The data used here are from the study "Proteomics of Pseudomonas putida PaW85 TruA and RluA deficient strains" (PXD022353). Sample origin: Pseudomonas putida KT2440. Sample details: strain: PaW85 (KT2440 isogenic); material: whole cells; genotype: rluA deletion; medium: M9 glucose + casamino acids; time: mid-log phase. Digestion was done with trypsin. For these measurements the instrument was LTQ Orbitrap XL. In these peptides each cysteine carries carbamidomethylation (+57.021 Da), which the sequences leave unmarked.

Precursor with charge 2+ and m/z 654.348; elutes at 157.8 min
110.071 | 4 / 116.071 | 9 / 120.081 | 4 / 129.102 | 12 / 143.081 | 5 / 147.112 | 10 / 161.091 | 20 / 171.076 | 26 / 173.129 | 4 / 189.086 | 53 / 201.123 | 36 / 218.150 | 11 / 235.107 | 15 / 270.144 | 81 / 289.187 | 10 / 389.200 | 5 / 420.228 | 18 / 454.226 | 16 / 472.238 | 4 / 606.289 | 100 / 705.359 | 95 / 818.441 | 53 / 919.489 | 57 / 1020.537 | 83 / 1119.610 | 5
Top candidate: STVTTLVGEMAAK, 99%
Molecular formula: C55H98N14O20S | Calculated mass: 1306.6803 Da | Bond coverage: 10 of 12 | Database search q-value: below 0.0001 | Source protein: UDP-N-acetylmuramoylalanine--D-glutamate ligase (murD, Q88N78) | Residues: 123-135 | Observed mass: 1306.681 Da
Peak labels: 129.102 [y1-18], 143.081 [int. AA], 147.112 [y1], 161.091 [a2], 171.076 [b2-18], 189.086 [b2], 201.123 [y2-17], 218.150 [y2], 270.144 [b3-18], 289.187 [y3], 389.200 [b4], 420.228 [y4], 472.238 [b5-18], 606.289 [y6], 705.359 [y7], 818.441 [y8], 919.489 [y9], 1020.537 [y10], 1119.610 [y11]